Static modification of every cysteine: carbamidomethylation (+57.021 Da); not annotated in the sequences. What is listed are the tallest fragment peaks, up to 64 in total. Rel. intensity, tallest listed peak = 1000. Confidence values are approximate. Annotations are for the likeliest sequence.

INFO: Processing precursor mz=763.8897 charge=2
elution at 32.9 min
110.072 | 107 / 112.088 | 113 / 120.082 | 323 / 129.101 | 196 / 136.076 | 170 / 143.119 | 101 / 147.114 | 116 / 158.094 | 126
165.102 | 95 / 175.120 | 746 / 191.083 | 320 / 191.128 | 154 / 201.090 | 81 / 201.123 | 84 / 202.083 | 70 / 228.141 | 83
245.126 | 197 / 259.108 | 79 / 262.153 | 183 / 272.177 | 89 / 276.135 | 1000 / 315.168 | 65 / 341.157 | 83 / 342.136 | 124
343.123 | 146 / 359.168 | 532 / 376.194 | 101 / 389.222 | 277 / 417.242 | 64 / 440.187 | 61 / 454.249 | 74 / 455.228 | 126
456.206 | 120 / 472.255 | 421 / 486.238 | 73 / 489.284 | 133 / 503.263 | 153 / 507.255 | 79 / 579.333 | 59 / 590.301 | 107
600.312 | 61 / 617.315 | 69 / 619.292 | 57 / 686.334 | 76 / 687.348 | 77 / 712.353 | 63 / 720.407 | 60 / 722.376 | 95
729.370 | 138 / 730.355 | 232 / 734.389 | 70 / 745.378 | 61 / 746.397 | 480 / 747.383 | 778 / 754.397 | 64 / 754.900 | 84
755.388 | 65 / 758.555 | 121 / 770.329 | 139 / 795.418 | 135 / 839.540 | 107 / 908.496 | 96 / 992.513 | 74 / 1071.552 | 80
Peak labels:
175.120 → y1
272.177 → y2
579.333 → y5
795.418 → y7
908.496 → y8
1071.552 → y9
343.123 → b3
456.206 → b4
158.094 → y1-17
619.292 → b11-18^2
110.072 → immonium H
112.088 → immonium R-17
136.076 → immonium Y
Peptide candidates:
#1 [Formyl]-QADLYISEGLHPR: 0.90
Mods: formylation on the N-terminus
Molecular formula: C67H103N19O22
Error: +8.1 ppm
Matched intensity: 19%
Bonds covered: 7 of 12
Observed mass: 1525.765 Da
Order not fixed by the main ion series: Q1-D3, S7-E8, G9-H11

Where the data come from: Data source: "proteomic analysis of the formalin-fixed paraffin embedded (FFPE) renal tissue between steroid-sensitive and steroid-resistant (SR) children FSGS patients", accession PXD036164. The sample was sourced from Homo sapiens. Sample details: material: kidney biopsy, formalin-fixed paraffin-embedded; clinical group: focal segmental glomerulosclerosis (children). The proteins had been digested by trypsin. Mass spectrometer: Q Exactive HF. Fragmentation method: HCD.